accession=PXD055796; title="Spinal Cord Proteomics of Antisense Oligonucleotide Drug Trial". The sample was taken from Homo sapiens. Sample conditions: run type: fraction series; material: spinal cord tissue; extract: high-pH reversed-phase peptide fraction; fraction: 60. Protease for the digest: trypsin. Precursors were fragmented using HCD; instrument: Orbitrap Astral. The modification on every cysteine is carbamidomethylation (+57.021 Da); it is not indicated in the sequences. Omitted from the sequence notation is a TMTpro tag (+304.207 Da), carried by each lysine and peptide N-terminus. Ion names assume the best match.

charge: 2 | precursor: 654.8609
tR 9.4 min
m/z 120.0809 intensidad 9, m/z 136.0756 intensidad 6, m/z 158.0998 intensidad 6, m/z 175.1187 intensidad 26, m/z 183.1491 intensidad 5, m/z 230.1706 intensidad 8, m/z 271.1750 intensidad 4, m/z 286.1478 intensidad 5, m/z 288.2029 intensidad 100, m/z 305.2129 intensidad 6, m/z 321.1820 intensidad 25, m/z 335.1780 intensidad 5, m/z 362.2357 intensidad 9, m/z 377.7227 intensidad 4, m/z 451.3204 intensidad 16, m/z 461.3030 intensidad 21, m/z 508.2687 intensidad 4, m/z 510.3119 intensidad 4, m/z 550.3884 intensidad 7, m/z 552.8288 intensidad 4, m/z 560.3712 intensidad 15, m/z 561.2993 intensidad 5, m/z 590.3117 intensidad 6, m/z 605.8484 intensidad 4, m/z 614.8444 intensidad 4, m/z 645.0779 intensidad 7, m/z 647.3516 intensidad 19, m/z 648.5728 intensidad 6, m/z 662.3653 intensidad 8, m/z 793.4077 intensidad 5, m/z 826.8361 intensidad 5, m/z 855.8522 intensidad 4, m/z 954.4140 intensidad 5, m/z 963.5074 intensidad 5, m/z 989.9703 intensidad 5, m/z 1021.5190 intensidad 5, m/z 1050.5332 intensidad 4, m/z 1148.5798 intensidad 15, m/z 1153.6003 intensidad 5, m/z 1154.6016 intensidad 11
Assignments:
y2	288.20
y1	175.12
y5	647.35
b3	662.37
intact tag	305.21
b6	1021.52
b4	793.41
y2-NH3	271.18
Likeliest peptide: ELDMLDIR, probability 85%; alternatively EIDMLDIR, probability 10%
These differ only by I and L, which have the same mass.
Theoretical neutral mass: 1307.7080 Da; Mass error: -0.6 ppm; Intensity explained: 42%; Cleavages seen: 4 of 7; Neutral mass: 1307.707 Da